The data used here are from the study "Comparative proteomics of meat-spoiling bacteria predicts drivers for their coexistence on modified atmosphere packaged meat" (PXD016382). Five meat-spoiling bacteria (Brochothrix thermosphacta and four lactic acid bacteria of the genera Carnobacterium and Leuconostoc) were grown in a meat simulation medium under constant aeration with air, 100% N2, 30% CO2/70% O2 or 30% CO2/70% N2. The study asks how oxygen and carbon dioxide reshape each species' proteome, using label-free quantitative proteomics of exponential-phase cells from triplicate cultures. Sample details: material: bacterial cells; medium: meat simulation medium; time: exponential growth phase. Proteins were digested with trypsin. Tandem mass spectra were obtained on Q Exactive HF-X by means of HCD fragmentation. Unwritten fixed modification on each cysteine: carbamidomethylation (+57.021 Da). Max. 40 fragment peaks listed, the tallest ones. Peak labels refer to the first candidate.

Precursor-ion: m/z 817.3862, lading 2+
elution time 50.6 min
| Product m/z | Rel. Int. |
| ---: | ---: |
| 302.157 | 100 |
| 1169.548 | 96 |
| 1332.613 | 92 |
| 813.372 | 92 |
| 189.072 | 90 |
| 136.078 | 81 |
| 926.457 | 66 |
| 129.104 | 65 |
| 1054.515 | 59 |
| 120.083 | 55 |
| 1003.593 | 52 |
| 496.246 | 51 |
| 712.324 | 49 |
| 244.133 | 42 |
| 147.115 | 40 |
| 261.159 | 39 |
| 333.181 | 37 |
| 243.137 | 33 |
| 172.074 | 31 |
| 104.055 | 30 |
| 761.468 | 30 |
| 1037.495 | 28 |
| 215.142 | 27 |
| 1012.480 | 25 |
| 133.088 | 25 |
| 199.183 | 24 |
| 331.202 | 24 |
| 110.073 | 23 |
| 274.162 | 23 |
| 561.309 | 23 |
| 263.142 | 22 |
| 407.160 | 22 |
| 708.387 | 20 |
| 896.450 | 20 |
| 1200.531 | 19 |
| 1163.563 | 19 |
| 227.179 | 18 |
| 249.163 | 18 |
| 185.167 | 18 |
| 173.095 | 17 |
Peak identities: 302.16 [b3]; 1169.55 [y10]; 1332.61 [y11]; 813.37 [y7]; 189.07 [b2]; 136.08 [immonium Y]; 926.46 [y8]; 129.10 [y1-H2O]; 1054.52 [y9]; 496.25 [y4]; 712.32 [y6]; 147.12 [y1]; 333.18 [y3]; 104.06 [immonium M]; 1037.50 [y9-NH3]; 215.14 [internal-LT]; 274.16 [a3]; 407.16 [internal-YDQ]
Candidates:
  MGIYDQLTSEYGEK 99%
Calculated mass: 1632.7341 Da; Explained intensity: 64%; Cleavages seen: 10 of 13; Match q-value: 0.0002; From protein: Putative host cell surface-exposed lipoprotein Ltp-like HTH region domain-containing protein (CKN69_11870, A0A7Z8G3E2); Protein positions: 112-125; Stretches of unproven order: M1-G2, S9-E10, G12-E13